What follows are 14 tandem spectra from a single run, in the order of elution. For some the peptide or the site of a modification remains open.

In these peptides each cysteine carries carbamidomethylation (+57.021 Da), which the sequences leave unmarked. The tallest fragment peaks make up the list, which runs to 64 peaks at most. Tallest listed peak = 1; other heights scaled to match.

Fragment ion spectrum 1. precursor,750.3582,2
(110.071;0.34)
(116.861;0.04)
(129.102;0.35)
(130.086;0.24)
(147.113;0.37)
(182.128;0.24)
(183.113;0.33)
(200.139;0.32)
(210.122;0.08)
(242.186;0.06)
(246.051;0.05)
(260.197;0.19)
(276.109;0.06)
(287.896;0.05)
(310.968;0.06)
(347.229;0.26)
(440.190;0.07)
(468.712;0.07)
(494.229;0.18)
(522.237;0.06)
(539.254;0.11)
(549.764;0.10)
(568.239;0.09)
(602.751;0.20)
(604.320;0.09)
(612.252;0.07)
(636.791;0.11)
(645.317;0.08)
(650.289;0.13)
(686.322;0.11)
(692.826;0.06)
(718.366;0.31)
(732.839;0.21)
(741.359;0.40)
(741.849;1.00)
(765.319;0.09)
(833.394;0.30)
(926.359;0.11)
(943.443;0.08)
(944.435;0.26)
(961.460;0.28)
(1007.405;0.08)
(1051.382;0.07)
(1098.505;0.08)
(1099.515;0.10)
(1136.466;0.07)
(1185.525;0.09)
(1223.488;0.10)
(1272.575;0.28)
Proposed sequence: QVSSHQDGGQESLK - 99%
Bond coverage: 10 of 13 | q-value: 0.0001
Matched peaks:
- 741.849: parent-NH3²⁺
- 741.359: parent-H2O²⁺
- 147.113: y1
- 129.102: y1-H2O
- 110.071: imm. H
- 200.139: a2
- 718.366: y7
- 833.394: y8
- 961.460: y9
- 1272.575: y12
- 347.229: y3
- 944.435: y9-NH3
- 130.086: y1-NH3
- 260.197: y2
- 650.289: b6-NH3
- 636.791: y12²⁺
- 539.254: b5
- 686.322: y13²⁺
- 1223.488: b12-NH3
- 549.764: y10²⁺
- 1099.515: y10 13C
- 765.319: b7-NH3
- 568.239: b11-H2O²⁺
- 604.320: y5
- 1007.405: b10-NH3
- 210.122: b2-H2O
- 943.443: y9-H2O
- 1098.505: y10
- 1136.466: b11-NH3
- 612.252: b12-NH3²⁺
- 440.190: b9-NH3²⁺
- 242.186: y2-H2O
- 522.237: b5-NH3

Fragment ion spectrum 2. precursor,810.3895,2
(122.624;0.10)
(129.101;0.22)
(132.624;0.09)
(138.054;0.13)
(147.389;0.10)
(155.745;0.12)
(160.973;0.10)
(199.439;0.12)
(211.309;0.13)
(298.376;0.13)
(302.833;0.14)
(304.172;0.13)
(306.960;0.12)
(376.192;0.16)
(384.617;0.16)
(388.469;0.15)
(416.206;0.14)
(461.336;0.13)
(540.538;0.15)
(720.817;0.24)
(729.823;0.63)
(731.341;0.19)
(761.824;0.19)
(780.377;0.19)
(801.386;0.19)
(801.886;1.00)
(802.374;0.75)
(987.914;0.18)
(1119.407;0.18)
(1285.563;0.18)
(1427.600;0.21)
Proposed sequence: KFQAEERPEENSR - 60%
Matched peaks:
- 801.886: parent-NH3²⁺
- 731.341: y6
- 801.386: parent-H2O²⁺
- 376.192: y3

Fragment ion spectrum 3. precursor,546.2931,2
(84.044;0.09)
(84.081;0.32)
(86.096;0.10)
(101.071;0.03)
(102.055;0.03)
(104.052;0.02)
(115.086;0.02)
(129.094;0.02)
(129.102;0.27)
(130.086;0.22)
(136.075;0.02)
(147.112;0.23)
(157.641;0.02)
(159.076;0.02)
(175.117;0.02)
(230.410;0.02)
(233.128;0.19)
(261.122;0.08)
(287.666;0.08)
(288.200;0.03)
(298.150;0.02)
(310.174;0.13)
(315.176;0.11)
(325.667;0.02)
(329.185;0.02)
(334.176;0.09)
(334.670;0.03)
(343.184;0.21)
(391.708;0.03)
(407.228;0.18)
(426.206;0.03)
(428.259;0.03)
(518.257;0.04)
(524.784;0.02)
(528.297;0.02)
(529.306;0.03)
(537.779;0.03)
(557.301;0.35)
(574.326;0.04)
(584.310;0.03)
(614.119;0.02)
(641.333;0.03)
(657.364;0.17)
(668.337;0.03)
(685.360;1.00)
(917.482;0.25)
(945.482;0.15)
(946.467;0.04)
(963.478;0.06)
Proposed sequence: TGRLEQPYK - 99%
Bond coverage: 7 of 8 | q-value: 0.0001
Matched peaks:
- 685.360: b6
- 557.301: b5
- 84.081: imm. K-NH3
- 129.102: y1-H2O
- 917.482: a8
- 147.112: y1
- 130.086: y1-NH3
- 343.184: b6²⁺
- 233.128: PY-CO internal
- 407.228: y3
- 657.364: a6
- 945.482: b8
- 310.174: y2
- 315.176: b3
- 86.096: imm. L/I
- 84.044: imm. E-H2O
- 334.176: b6-H2O²⁺
- 261.122: PY internal
- 518.257: y4-NH3
- 529.306: a5
- 391.708: b7²⁺
- 101.071: imm. Q
- 537.779: parent-NH3²⁺
- 102.055: imm. E
- 428.259: b4
- 334.670: b6-NH3²⁺
- 668.337: b6-NH3
- 136.075: imm. Y
- 298.150: b3-NH3
- 159.076: b2

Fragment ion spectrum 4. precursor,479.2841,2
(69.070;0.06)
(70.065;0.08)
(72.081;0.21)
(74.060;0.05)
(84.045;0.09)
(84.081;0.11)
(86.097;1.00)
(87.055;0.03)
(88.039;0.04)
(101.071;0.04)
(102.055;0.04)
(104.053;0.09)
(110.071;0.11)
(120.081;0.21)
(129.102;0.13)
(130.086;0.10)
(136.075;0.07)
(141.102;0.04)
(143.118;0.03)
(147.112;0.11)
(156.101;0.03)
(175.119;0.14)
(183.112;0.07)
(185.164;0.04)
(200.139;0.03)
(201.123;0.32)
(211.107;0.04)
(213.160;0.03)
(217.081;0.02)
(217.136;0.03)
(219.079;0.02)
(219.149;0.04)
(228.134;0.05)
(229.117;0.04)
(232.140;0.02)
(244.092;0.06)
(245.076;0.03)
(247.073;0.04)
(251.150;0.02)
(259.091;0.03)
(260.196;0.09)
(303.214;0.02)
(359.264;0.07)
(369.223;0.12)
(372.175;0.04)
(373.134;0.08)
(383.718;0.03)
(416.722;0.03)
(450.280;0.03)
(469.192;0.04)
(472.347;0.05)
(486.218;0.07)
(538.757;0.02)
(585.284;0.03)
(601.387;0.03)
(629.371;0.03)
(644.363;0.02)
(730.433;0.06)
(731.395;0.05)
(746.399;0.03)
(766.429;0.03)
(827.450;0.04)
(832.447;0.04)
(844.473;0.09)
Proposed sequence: INEEIVLK - 99%
Bond coverage: 7 of 7 | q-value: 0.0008
Matched peaks:
- 86.097: imm. L/I
- 72.081: imm. V
- 129.102: y1-H2O
- 84.081: imm. K-NH3
- 147.112: y1
- 130.086: y1-NH3
- 84.045: imm. E-H2O
- 260.196: y2
- 844.473: y7
- 373.134: NEE internal
- 359.264: y3
- 486.218: b4
- 730.433: y6
- 244.092: NE internal
- 472.347: y4
- 228.134: b2
- 185.164: IV-CO internal
- 102.055: imm. E
- 372.175: EEI internal
- 469.192: b4-NH3
- 827.450: y7-NH3
- 211.107: b2-NH3
- 601.387: y5
- 200.139: a2
- 259.091: EE internal
- 87.055: imm. N
- 213.160: IV internal

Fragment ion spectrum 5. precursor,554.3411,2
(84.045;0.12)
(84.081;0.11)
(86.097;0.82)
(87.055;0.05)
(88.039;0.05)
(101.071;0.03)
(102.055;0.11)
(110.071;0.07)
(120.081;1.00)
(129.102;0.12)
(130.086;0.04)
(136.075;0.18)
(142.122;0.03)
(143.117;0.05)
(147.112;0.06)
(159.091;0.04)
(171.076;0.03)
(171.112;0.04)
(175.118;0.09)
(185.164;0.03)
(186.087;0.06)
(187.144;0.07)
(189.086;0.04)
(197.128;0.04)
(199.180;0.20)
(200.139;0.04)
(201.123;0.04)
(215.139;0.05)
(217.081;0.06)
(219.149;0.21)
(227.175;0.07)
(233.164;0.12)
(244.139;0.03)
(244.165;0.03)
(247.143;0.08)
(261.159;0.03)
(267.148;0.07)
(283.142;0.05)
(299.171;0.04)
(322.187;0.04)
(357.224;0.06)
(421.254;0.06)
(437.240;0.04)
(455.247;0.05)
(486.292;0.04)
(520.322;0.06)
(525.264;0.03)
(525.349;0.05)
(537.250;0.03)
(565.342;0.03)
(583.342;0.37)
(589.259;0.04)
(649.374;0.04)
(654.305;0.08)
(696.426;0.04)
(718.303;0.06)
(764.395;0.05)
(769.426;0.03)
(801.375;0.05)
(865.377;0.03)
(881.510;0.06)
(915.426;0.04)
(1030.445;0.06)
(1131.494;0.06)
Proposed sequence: LLGQIPPIEK - 99%
Bond coverage: 5 of 9 | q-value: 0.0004
Matched peaks:
- 86.097: imm. L/I
- 583.342: y5
- 199.180: a2
- 129.102: y1-H2O
- 84.045: imm. E-H2O
- 84.081: imm. K-NH3
- 102.055: imm. E
- 227.175: b2
- 881.510: y8
- 147.112: y1
- 696.426: y6
- 437.240: PPIE internal
- 486.292: y4
- 130.086: y1-NH3
- 299.171: LGQ internal
- 101.071: imm. Q

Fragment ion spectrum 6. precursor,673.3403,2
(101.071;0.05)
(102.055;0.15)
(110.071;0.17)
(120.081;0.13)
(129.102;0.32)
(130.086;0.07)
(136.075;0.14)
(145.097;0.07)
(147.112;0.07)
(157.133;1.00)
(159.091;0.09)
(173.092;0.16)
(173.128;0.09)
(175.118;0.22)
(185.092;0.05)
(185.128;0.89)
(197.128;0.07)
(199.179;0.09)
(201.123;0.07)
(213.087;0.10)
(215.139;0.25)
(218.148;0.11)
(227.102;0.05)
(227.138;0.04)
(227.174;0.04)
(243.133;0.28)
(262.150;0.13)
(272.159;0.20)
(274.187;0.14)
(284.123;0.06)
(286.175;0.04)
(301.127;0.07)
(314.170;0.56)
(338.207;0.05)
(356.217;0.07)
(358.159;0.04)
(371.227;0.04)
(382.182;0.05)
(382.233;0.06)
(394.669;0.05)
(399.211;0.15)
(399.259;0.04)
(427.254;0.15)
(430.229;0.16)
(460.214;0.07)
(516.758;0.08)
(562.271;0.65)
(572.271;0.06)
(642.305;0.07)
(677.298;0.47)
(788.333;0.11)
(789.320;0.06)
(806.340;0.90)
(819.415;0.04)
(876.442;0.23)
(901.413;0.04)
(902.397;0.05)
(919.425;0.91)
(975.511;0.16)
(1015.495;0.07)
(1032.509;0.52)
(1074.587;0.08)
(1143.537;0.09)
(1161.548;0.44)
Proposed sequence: ALELLEDYHSR - 99%
Bond coverage: 9 of 10 | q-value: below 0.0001
Matched peaks:
- 157.133: a2
- 919.425: y7
- 806.340: y6
- 185.128: b2
- 562.271: y4
- 314.170: b3
- 1032.509: y8
- 677.298: y5
- 1161.548: y9
- 243.133: LE internal
- 215.139: LE-CO internal
- 175.118: y1
- 110.071: imm. H
- 399.211: y3
- 427.254: b4
- 102.055: imm. E
- 136.075: imm. Y
- 262.150: y2
- 788.333: y6-H2O
- 1143.537: y9-H2O
- 199.179: LL-CO internal
- 516.758: y8²⁺
- 460.214: y7²⁺
- 356.217: LEL internal
- 301.127: YH internal
- 789.320: y6-NH3
- 572.271: y9-H2O²⁺
- 382.182: y3-NH3
- 338.207: LEL-H2O internal
- 394.669: y6-H2O²⁺
- 902.397: y7-NH3
- 227.174: LL internal
- 901.413: y7-H2O
- 358.159: LED internal
- 286.175: a3
- 399.259: a4

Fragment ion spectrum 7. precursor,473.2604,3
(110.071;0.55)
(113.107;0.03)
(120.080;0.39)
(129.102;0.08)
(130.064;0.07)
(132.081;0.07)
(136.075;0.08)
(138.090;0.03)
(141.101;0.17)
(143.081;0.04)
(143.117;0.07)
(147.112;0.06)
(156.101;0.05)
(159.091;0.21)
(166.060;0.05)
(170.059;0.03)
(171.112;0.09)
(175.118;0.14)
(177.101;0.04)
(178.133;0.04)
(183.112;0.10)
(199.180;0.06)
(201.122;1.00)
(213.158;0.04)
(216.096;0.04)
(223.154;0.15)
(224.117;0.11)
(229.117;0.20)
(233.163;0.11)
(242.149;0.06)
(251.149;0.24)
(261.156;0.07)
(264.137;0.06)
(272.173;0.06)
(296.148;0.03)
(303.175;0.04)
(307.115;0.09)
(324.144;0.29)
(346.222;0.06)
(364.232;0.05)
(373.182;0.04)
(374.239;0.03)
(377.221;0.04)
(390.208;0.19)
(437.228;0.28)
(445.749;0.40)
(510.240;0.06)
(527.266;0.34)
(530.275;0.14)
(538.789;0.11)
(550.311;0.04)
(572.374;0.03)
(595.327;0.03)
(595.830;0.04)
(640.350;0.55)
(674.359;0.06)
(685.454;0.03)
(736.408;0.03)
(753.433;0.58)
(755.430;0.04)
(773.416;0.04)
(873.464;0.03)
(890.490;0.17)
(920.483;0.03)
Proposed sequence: DLIWHLIHSQR - 99%
Bond coverage: 9 of 10 | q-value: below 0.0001
Matched peaks:
- 201.122: a2
- 753.433: y6
- 110.071: imm. H
- 640.350: y5
- 445.749: y7²⁺
- 527.266: y4
- 324.144: WH internal
- 437.228: IWH internal
- 251.149: HL internal
- 159.091: imm. W
- 229.117: b2
- 390.208: y3
- 890.490: y7
- 223.154: HL-CO internal
- 530.275: y8-NH3²⁺
- 175.118: y1
- 538.789: y8²⁺
- 510.240: y4-NH3
- 264.137: y4²⁺
- 364.232: HLI internal
- 303.175: y2
- 550.311: LIWH internal
- 595.830: y9²⁺ 13C
- 377.221: y6²⁺
- 216.096: SQ internal
- 373.182: y3-NH3
- 873.464: y7-NH3
- 595.327: y9²⁺
- 296.148: WH-CO internal
- 736.408: y6-NH3

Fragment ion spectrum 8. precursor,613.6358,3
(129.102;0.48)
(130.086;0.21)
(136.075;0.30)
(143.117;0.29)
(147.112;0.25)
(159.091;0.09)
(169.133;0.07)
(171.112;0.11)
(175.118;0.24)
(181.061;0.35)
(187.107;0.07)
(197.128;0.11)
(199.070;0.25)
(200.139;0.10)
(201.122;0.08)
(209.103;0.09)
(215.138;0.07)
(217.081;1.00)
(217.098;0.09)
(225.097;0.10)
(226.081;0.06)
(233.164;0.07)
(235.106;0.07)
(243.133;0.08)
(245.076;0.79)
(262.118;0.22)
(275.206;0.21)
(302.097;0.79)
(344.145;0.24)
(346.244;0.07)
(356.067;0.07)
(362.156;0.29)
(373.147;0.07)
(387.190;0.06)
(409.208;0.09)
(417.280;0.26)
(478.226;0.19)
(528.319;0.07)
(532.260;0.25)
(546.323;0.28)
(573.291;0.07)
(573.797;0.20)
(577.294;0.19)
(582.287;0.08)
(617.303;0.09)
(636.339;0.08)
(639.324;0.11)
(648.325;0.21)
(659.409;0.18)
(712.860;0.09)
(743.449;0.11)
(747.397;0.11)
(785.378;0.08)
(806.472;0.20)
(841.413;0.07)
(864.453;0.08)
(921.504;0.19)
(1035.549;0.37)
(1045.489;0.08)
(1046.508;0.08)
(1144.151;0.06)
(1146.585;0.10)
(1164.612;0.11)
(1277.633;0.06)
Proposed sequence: DEGIFNQNDFLEAAKK - 99%
Bond coverage: 13 of 15 | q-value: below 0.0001
Matched peaks:
- 217.081: a2
- 302.097: b3
- 245.076: b2
- 129.102: y1-H2O
- 1035.549: y9
- 143.117: GI-CO internal
- 546.323: y5
- 417.280: y4
- 147.112: y1
- 262.118: FN internal
- 130.086: y1-NH3
- 275.206: y2
- 573.797: y10-NH3²⁺
- 806.472: y7
- 921.504: y8
- 659.409: y6
- 639.324: y11²⁺
- 171.112: GI internal
- 1146.585: y10-NH3
- 200.139: AK internal
- 712.860: y12²⁺
- 243.133: LE internal
- 215.138: LE-CO internal
- 573.291: y10-H2O²⁺
- 346.244: y3
- 528.319: y5-H2O
- 1277.633: y11

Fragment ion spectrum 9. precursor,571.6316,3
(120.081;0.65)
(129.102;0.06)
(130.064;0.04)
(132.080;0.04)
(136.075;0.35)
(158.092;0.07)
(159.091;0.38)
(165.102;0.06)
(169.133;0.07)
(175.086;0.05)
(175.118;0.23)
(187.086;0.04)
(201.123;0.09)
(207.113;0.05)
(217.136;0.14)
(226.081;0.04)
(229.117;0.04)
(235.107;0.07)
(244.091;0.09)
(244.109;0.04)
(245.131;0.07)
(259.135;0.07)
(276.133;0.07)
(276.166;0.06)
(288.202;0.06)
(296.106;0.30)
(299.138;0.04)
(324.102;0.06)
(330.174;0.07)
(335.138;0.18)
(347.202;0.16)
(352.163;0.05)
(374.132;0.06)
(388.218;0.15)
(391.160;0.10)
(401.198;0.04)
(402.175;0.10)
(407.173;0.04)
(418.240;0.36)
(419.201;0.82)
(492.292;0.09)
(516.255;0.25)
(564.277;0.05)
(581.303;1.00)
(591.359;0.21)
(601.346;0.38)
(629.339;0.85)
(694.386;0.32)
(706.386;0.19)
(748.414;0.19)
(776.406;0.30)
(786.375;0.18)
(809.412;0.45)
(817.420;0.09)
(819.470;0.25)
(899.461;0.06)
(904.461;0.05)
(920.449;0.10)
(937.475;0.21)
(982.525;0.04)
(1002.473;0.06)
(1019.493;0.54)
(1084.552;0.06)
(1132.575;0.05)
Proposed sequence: RFDPLFQDIYAATR - 99%
Bond coverage: 11 of 13 | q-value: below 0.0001
Matched peaks:
- 581.303: y5
- 629.339: b5
- 419.201: b3
- 120.081: imm. F
- 1019.493: b8
- 809.412: y7
- 601.346: a5
- 418.240: y4
- 136.075: imm. Y
- 694.386: y6
- 776.406: b6
- 516.255: b4
- 175.118: y1
- 937.475: y8
- 748.414: a6
- 347.202: y3
- 402.175: b3-NH3
- 391.160: FQD internal
- 920.449: y8-NH3
- 201.123: DI-CO internal
- 244.091: QD internal
- 158.092: y1-NH3
- 330.174: y3-NH3
- 235.107: YA internal
- 276.133: FQ internal
- 1002.473: b8-NH3
- 165.102: y3-H2O²⁺
- 276.166: y2
- 904.461: b7
- 207.113: YA-CO internal
- 1132.575: b9
- 564.277: y5-NH3
- 229.117: DI internal
Looks chimeric with: CYLDVGLFR/2 at m/z 571.79, with b2 324.102, y4 492.292, y5 591.359, y6 706.386, y7 819.470

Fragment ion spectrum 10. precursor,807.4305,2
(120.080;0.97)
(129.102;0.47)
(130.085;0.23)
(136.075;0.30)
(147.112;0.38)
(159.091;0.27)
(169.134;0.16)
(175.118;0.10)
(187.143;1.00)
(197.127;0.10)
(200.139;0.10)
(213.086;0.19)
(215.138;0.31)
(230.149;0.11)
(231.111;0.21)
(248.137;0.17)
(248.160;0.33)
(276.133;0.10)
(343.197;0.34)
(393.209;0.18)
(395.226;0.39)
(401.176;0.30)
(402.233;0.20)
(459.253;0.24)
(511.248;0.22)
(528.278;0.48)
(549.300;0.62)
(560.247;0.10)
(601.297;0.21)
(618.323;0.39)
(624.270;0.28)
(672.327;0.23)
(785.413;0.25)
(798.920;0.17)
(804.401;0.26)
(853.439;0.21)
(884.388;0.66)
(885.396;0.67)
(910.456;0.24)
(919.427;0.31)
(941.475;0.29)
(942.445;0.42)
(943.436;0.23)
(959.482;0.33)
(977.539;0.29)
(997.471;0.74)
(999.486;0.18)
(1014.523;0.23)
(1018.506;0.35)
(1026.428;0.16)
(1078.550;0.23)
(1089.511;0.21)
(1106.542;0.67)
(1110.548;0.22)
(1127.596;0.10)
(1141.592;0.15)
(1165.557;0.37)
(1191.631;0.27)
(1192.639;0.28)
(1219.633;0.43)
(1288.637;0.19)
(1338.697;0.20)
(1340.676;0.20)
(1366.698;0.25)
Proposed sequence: REDITGISSFIFTK - 99%
Bond coverage: 8 of 13 | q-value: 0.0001
Matched peaks:
- 120.080: imm. F
- 1106.542: b10
- 129.102: y1-H2O
- 1219.633: b11
- 942.445: b9-NH3
- 395.226: y3
- 147.112: y1
- 959.482: b9
- 248.160: y2
- 401.176: b3
- 941.475: b9-H2O
- 1192.639: a11 13C
- 1191.631: a11
- 785.413: b7
- 1366.698: b12
- 1078.550: a10
- 130.085: y1-NH3
- 672.327: b6
- 1089.511: b10-NH3
- 1338.697: a12
- 393.209: b7²⁺
- 798.920: parent-NH3²⁺
- 230.149: y2-H2O

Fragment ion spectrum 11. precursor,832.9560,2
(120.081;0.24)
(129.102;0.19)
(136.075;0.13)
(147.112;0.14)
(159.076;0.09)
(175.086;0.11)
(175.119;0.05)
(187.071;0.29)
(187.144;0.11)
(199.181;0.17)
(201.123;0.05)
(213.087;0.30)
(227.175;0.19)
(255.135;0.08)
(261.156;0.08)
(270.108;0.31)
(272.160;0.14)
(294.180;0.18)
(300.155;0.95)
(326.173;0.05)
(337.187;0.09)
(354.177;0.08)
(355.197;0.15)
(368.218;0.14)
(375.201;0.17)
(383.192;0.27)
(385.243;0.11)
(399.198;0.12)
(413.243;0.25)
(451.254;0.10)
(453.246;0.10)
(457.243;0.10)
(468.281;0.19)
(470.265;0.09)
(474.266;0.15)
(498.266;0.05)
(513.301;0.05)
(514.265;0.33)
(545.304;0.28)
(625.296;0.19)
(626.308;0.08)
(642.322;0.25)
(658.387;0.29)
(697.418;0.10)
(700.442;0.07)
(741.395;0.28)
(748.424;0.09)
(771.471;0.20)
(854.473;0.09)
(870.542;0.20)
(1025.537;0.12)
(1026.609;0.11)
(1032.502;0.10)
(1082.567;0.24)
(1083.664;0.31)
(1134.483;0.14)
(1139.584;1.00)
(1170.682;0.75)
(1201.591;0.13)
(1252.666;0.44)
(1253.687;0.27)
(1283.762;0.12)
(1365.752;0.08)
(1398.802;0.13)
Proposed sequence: GEILLGGGNIVQGYFK - 99%
Bond coverage: 13 of 15 | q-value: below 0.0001
Matched peaks:
- 1139.584: y11
- 300.155: b3
- 1252.666: y12
- 514.265: y4
- 187.071: b2
- 741.395: y6
- 642.322: y5
- 413.243: b4
- 120.081: imm. F
- 1082.567: y10
- 129.102: y1-H2O
- 227.175: IL internal
- 625.296: y5-NH3
- 294.180: y2
- 199.181: IL-CO internal
- 272.160: a3
- 147.112: y1
- 136.075: imm. Y
- 1025.537: y9
- 385.243: a4
- 457.243: y3
- 159.076: a2
- 854.473: y7
- 1365.752: y13

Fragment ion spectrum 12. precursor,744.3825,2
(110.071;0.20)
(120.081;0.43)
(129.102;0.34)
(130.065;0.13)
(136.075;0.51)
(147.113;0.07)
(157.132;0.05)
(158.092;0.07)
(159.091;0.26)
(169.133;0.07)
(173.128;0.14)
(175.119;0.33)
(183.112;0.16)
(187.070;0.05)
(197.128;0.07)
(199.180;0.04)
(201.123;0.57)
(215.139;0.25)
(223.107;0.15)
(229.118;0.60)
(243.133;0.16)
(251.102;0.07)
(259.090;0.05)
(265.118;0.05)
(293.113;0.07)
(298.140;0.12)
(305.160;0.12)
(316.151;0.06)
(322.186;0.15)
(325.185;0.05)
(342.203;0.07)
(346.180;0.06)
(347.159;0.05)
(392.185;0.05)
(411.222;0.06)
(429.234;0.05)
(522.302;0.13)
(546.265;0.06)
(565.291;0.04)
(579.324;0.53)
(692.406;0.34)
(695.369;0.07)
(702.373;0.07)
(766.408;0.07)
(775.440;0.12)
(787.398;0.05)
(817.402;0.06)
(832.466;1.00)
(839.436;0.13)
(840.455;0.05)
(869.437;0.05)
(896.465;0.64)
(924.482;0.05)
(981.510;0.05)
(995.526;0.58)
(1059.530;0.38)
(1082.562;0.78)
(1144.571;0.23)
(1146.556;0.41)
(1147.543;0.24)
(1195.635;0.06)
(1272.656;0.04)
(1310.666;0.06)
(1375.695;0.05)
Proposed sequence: LDLSYGM[Oxidation]LGSIFR - 99%
Bond coverage: 10 of 12 | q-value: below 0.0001
Matched peaks:
- 832.466: y8-CH4SO
- 1082.562: y10-CH4SO
- 896.465: y8
- 229.118: b2
- 995.526: y9-CH4SO
- 201.123: a2
- 579.324: y5
- 136.075: imm. Y
- 120.081: imm. F
- 1146.556: y10
- 1059.530: y9
- 692.406: y6
- 175.119: y1
- 223.107: SY-CO internal
- 322.186: y2
- 839.436: y7
- 522.302: y4
- 775.440: y7-CH4SO
- 305.160: y2-NH3
- 298.140: DLS-H2O internal
- 158.092: y1-NH3
- 251.102: SY internal
- 342.203: b3
- 1310.666: y12-CH4SO
- 411.222: b4-H2O
- 316.151: DLS internal
- 429.234: b4

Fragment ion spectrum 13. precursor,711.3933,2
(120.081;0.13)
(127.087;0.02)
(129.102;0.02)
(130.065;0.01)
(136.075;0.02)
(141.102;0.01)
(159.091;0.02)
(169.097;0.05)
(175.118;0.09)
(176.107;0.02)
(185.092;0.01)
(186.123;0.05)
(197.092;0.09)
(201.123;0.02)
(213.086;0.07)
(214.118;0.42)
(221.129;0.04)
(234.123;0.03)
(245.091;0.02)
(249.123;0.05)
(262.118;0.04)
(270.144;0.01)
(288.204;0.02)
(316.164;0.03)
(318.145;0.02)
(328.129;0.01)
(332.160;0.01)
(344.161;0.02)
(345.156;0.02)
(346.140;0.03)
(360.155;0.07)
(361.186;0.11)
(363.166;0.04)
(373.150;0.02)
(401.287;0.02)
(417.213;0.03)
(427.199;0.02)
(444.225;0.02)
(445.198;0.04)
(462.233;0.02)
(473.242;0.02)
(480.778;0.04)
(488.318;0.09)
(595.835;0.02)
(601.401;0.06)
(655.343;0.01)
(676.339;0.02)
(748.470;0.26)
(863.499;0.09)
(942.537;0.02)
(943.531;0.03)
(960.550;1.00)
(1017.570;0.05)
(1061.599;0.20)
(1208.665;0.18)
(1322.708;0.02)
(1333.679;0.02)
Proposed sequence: VNFTPDFISLLR - 99%
Bond coverage: 11 of 11 | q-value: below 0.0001
Matched peaks:
- 960.550: y8
- 214.118: b2
- 748.470: y6
- 1061.599: y9
- 1208.665: y10
- 120.081: imm. F
- 361.186: b3
- 488.318: y4
- 175.118: y1
- 863.499: y7
- 197.092: b2-NH3
- 360.155: PDF internal
- 213.086: PD internal
- 601.401: y5
- 249.123: FT internal
- 186.123: a2
- 221.129: FT-CO internal
- 480.778: y8²⁺
- 262.118: NF internal
- 363.166: NFT internal
- 234.123: NF-CO internal
- 943.531: y8-NH3
- 942.537: y8-H2O
- 473.242: PDFI internal
- 1322.708: y11
- 345.156: NFT-H2O internal
- 344.161: b3-NH3
- 444.225: b4-H2O
- 462.233: b4
- 201.123: IS internal
- 288.204: y2
- 595.835: y10-H2O²⁺
- 401.287: y3
- 185.092: PD-CO internal

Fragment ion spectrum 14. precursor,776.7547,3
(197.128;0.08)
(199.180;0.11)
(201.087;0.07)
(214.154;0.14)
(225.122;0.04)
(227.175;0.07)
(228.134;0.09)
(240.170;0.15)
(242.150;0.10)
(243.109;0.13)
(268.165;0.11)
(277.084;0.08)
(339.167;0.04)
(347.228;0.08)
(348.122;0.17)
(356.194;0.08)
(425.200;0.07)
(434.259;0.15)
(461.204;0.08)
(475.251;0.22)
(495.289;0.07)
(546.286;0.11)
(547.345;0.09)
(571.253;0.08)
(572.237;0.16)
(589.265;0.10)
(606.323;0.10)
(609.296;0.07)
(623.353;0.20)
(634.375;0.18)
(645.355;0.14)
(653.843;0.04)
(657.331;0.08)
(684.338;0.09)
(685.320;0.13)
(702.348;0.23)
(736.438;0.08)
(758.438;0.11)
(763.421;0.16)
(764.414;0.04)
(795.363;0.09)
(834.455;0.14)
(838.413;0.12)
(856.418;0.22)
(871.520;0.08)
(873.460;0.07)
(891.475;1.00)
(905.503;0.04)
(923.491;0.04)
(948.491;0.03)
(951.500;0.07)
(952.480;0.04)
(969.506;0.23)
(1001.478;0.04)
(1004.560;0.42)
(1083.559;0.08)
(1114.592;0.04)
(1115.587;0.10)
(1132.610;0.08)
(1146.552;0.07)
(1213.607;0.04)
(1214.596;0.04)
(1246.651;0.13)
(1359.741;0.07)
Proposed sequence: QIAEM[Oxidation]LPGILNQLGAESLSSLK - 99%
Bond coverage: 15 of 21 | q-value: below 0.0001
Matched peaks:
- 891.475: y9
- 1004.560: y10
- 969.506: b9
- 702.348: b6
- 856.418: b8
- 623.353: PGILNQ internal
- 634.375: y6
- 348.122: AEM[Oxidation] internal
- 572.237: b5-NH3
- 763.421: y7
- 434.259: y4
- 214.154: a2
- 834.455: y8
- 243.109: NQ internal
- 685.320: b6-NH3
- 1246.651: y12
- 838.413: b8-H2O
- 199.180: IL-CO internal
- 268.165: LPG internal
- 242.150: b2
- 589.265: b5
- 1115.587: y11-NH3
- 684.338: b6-H2O
- 228.134: LN internal
- 547.345: y5
- 347.228: y3
- 356.194: LNQ internal
- 571.253: b5-H2O
- 277.084: EM[Oxidation] internal
- 1132.610: y11
- 461.204: IAEM[Oxidation] internal
- 201.087: AE internal
- 227.175: IL internal
- 1359.741: y13
- 873.460: y9-H2O
- 951.500: b9-H2O
- 495.289: PGILN internal
- 425.200: b4-NH3
- 225.122: b2-NH3
- 905.503: b9-CH4SO
- 952.480: b9-NH3

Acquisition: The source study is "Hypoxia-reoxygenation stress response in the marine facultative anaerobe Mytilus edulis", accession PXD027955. The sample under study is from Mytilus edulis. Conditions of this sample: material: digestive gland mitochondria; extract: phosphoprotein enrichment; treatment: hypoxia-reoxygenation (10 min anoxia, 15 min reoxygenation). The peptides result from digestion with trypsin. These spectra were measured on Q Exactive.